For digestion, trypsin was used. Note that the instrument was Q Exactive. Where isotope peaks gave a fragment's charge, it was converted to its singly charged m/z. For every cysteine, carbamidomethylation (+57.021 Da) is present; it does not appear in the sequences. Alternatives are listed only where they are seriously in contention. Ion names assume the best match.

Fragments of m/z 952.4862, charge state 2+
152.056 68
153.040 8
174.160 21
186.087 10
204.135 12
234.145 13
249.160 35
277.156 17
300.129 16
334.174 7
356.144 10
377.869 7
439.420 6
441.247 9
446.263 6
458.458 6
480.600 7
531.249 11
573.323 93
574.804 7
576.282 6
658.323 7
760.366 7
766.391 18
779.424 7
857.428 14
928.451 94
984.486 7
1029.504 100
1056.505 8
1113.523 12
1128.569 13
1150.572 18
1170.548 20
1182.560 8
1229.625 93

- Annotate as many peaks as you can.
    234.145 y2
  573.323 y5
  928.451 y8
  1029.504 y9
  1128.569 y10
  1229.625 y11
  277.156 b2
  334.174 b3
  576.282 b5
  658.323 b6-NH3
  249.160 a2
  186.087 int GQ
  300.129 int GQN
  356.144 int PEE

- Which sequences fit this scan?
  YLGQNVTVTPEEPIESK, 99%